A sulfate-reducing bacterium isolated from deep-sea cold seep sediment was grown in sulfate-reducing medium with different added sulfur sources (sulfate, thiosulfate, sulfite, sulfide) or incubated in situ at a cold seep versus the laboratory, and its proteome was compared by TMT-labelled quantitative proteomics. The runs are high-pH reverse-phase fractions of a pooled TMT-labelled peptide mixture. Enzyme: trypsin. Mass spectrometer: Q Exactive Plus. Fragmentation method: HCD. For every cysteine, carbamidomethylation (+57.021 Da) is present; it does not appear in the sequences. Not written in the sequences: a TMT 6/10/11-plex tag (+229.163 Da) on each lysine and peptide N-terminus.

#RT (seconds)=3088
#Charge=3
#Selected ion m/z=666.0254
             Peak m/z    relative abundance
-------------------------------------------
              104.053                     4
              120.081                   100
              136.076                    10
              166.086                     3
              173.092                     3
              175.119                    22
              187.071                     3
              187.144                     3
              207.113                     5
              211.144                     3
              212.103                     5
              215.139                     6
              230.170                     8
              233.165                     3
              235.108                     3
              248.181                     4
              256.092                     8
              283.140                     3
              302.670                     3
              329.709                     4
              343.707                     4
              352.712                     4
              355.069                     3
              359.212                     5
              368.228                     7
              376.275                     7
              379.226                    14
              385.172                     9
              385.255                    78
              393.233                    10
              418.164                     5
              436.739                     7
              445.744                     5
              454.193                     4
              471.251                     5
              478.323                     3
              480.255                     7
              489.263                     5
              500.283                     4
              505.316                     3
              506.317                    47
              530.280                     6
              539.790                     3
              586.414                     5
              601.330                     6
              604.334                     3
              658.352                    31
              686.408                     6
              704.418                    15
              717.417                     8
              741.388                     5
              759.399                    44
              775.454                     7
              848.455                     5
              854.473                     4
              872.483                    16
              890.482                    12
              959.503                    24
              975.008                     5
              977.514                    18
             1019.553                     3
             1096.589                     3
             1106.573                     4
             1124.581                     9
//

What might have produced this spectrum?
YIPTADSFLTGTDPLR
Estimated confidence: high

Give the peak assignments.
mz,ion
175.12,y1
385.26,y3
500.28,y4
601.33,y5
658.35,y6
759.40,y7
872.48,y8
1019.55,y9
1106.57,y10
393.23,b1
506.32,b2
704.42,b4
775.45,b5
890.48,b6
977.51,b7
1124.58,b8
368.23,y3-NH3
741.39,y7-H2O
854.47,y8-H2O
686.41,b4-H2O
959.50,b7-H2O
478.32,a2
1096.59,a8
173.09,TA internal
187.07,AD internal
187.14,LT-CO internal
207.11,SF-CO internal
211.14,IP internal
215.14,LT internal
235.11,SF internal
385.17,PTAD internal
120.08,F immonium
136.08,Y immonium
230.17,cleaved tag

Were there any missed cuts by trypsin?
No missed sites.

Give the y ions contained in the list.
y1, y3, y4, y5, y6, y7, y8, y9 and y10.

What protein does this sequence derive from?
Chemotaxis protein CheA (DQK91_17850, A0A6P1ZFE8), residues 183 to 198.